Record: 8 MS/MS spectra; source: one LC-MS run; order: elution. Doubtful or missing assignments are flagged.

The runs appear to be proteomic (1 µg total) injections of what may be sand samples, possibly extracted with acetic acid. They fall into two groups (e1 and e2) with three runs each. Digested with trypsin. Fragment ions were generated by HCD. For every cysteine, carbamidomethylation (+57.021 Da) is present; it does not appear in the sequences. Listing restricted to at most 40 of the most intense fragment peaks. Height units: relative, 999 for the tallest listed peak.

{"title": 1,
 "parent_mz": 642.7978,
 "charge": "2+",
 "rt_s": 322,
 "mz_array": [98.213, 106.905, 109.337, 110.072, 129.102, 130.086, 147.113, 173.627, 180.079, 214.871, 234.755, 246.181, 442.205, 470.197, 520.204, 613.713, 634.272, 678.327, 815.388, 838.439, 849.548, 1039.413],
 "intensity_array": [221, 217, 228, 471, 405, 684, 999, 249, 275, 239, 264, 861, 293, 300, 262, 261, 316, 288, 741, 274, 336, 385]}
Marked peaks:
147.113  y1
246.181  y2
815.388  y7
130.086  y1-NH3
110.072  imm. H
129.102  y1-H2O
1039.413  b10
634.272  parent-NH3^2+
470.197  b5
442.205  a5
678.327  y6
520.204  b10^2+
Peptide call: SSASHHSESEVK
Posterior probability: 0.90
Modified residues: none; Monoisotopic mass: 1283.5742 Da; Observed mass: 1283.581 Da

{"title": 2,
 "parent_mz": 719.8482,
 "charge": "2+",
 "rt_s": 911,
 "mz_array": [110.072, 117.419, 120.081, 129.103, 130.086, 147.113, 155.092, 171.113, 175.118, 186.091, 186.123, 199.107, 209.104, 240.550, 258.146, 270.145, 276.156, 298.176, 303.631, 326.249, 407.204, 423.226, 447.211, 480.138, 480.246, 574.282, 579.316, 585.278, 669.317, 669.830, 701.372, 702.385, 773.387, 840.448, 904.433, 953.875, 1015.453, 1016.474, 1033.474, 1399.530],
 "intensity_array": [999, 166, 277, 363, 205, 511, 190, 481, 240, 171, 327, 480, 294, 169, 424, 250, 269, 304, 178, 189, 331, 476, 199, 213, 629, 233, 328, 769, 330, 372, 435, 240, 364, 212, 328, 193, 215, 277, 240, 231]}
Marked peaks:
110.072  imm. H
585.278  y10^2+
480.246  y4
147.113  y1
171.113  a2
199.107  b2
423.226  y3
258.146  y2-H2O
773.387  y7
129.103  y1-H2O
407.204  b4
669.317  y12^2+
904.433  y8
579.316  y5
209.104  int(AH)
120.081  imm. F
1016.474  b10
276.156  y2
270.145  b3
130.086  y1-NH3
Peptide call: TPAHQMGHVGFEK
Posterior probability: 0.99
Modified residues: none; Monoisotopic mass: 1437.6823 Da; Observed mass: 1437.682 Da

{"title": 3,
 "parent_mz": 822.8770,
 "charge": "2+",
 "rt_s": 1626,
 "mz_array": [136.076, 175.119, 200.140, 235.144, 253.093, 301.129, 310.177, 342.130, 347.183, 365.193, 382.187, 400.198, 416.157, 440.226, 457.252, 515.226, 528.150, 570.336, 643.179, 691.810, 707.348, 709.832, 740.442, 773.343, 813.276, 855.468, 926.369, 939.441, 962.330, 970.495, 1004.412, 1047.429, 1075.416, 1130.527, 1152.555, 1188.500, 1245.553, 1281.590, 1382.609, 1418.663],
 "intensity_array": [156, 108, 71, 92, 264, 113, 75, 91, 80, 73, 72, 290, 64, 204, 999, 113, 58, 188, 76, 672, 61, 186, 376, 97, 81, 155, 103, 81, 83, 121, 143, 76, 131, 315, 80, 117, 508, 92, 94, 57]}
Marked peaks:
457.252  y4
691.810  y12^2+
1245.553  y11
740.442  y7
1130.527  y10
400.198  b3
253.093  int(HD)
440.226  y4-NH3
570.336  y5
136.076  imm. Y
855.468  y8
1075.416  b9
970.495  y9
1188.500  b10
301.129  int(YH)
515.226  b4
175.119  y1
773.343  y13^2+
1382.609  y12
235.144  a2
962.330  b8
382.187  b3-H2O
416.157  int(YHD)
528.150  int(HDCD)
Peptide call: VYHDCDDGIIPGQR
Posterior probability: 0.99
Modified residues: only the fixed ones; Monoisotopic mass: 1643.7362 Da; Observed mass: 1643.739 Da
Likely interfering peptide: NIHENVLNDESAYK (2+), giving y2 310.177, b3 365.193, b6 707.348, y8 939.441, y10 1152.555, y11 1281.590, y12 1418.663

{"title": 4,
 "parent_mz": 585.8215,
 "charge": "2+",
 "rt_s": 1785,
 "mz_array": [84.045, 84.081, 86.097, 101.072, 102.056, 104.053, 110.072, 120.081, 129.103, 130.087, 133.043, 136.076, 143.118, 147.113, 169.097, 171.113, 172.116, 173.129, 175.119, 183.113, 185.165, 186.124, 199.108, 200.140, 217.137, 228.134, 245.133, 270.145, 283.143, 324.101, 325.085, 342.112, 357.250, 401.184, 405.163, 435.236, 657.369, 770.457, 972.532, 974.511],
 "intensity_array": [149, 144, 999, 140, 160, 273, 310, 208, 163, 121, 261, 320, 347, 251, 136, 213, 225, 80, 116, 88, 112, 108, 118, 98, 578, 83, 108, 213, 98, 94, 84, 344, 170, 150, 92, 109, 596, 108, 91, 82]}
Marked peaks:
86.097  imm. L/I
143.118  a2
110.072  imm. H
104.053  imm. M
147.113  y1
171.113  b2
129.103  y1-H2O
84.081  imm. K-NH3
130.087  y1-NH3
200.140  a3
228.134  b3
Peptide call: GIGTTLMNHVK
Posterior probability: 0.60
Also possible: TPAMIPASVQR (confidence 0.20)
The evidence is split between these peptides.
Observed mass: 1169.628 Da

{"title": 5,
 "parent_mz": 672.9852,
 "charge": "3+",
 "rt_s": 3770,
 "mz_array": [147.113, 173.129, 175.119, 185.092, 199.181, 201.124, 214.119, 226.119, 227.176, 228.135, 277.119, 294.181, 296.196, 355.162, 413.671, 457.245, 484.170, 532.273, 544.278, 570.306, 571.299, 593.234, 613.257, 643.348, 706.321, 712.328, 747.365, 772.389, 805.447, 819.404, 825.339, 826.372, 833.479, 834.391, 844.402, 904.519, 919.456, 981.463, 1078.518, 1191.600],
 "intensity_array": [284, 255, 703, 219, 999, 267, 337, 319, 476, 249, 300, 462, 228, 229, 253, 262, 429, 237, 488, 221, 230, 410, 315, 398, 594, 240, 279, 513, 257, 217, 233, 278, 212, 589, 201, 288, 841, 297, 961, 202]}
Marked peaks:
706.321  y6
593.234  y5
147.113  y1
819.404  y7
844.402  b7
Peptide call: WPMTQLSPQEIIDCNGK
Posterior probability: 0.90
Modified residues: only the fixed ones; Monoisotopic mass: 2015.9445 Da; Observed mass: 2015.934 Da
Likely interfering peptide: IISAPSEGGANVFEVSYFK (3+), giving b2 227.176, y2 294.181, y3 457.245, y4 544.278, y5 643.348, y6 772.389, y7 919.456

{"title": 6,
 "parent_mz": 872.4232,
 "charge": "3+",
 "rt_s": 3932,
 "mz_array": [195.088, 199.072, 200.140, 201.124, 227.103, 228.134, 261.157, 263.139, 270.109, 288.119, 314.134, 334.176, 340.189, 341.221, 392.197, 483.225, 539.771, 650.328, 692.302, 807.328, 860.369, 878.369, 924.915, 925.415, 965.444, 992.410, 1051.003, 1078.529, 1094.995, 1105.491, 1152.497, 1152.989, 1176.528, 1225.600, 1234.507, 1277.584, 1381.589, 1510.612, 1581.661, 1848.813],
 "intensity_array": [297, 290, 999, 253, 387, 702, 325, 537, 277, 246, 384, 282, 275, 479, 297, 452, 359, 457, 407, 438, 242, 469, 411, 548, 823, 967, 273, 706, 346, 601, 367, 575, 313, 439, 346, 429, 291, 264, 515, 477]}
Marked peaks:
200.140  int(NI-CO)
992.410  y9
965.444  b9
1078.529  b10
228.134  int(NI)
1105.491  y10
878.369  y8
650.328  b6
483.225  b9^2+
1225.600  b11
807.328  y7
1277.584  y12
692.302  y6
539.771  b10^2+
261.157  y2
1176.528  y11
392.197  y3
195.088  b2
201.124  int(IS)
860.369  y8-H2O
Peptide call: GHLDNISNNLFLTAINADNGEMNK
Posterior probability: 0.99
Modified residues: none; Monoisotopic mass: 2614.2446 Da; Observed mass: 2614.248 Da

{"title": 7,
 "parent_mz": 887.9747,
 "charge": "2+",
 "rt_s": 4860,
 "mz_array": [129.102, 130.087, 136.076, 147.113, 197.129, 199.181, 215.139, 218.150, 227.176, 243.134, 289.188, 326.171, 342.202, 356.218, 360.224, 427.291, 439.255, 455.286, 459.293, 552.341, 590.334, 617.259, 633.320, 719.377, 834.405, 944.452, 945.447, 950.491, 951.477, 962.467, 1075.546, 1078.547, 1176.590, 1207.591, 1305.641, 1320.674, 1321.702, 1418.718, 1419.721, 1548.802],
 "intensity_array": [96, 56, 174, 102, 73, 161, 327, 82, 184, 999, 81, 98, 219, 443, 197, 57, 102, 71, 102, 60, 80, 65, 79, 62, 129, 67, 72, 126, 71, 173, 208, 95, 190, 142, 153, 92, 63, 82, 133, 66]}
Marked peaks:
342.202  b3
227.176  b2
199.181  a2
1207.591  y11
950.491  y9
1078.547  y10
1320.674  y12
633.320  y6
455.286  b4
1548.802  y14
427.291  a4
Peptide call: LIDIIEQGFIGLAGCR
Posterior probability: 0.90
Modified residues: only the fixed ones; Monoisotopic mass: 1773.9447 Da; Observed mass: 1773.935 Da
Likely interfering peptide: LEILETLQDEMVAAAK (2+), giving y1 147.113, y2 218.150, b2 243.134, y3 289.188, b3 356.218, y4 360.224, y5 459.293, y6 590.334, y7 719.377, y8 834.405, y9 962.467, y10 1075.546, y11 1176.590, y12 1305.641, y13 1418.718

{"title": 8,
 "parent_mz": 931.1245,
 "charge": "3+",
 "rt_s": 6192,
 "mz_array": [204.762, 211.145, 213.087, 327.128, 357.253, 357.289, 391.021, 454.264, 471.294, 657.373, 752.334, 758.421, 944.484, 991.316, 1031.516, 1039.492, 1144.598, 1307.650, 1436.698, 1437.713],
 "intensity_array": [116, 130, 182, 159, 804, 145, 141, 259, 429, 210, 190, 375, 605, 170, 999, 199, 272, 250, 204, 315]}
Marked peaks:
1031.516  y9
357.253  y3
944.484  y8
471.294  y4
758.421  y6
1437.713  y12 iso1
1144.598  y10
454.264  y4-NH3
1307.650  y11
657.373  y5
1436.698  y12
213.087  b2-H2O
327.128  b3-H2O
211.145  int(PL)
Peptide call: ETNPPETVTSWIEYLSGETWNPLK
Posterior probability: 0.90
Modified residues: none; Monoisotopic mass: 2790.3388 Da; Observed mass: 2790.352 Da